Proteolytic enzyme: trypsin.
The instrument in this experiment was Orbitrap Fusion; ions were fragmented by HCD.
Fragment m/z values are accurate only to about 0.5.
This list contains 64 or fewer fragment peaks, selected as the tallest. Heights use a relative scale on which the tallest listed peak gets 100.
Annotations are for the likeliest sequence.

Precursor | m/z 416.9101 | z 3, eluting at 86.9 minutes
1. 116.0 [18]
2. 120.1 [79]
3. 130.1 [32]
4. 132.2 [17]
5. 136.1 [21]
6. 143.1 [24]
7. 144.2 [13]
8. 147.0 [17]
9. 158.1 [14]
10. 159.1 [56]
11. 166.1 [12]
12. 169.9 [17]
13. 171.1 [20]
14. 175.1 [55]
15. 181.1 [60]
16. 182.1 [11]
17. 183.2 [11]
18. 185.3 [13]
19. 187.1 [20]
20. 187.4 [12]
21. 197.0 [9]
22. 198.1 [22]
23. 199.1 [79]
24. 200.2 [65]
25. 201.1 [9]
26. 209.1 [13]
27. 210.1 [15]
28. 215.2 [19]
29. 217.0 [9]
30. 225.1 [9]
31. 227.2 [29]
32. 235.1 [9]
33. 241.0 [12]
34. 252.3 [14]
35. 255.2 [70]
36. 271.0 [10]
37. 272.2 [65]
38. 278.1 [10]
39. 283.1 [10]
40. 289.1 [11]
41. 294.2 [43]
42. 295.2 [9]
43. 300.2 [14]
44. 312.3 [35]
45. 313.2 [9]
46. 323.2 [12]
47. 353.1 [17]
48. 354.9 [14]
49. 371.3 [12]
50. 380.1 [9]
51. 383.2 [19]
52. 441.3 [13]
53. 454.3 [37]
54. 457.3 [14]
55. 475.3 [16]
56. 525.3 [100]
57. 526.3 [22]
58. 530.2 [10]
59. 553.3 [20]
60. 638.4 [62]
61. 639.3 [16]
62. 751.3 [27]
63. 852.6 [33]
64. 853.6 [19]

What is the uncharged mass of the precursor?
By the relation M = (m/z − 1.00728) × 3, M is 1247.708 Da.

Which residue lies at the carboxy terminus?
Arginine, written R.

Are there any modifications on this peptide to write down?
No, nothing to report.

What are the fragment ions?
{"y1 +R": 175.1, "y2 +H": 312.3, "y3 +A": 383.2, "y4 +A": 454.3, "y5 +A": 525.3, "y6 +L": 638.4, "y7 +L": 751.3, "y8 +T": 852.6, "y9 2+ +P": 475.3, "b2 +WL": 300.2, "y1-NH3": 158.1, "y2-H2O": 294.2, "a2": 272.2, "imm(W)": 159.1, "y5 13C": 526.3, "y6 13C": 639.3, "y8 13C": 853.6}

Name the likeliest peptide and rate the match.
1. WLPTLLAAAHR [99%]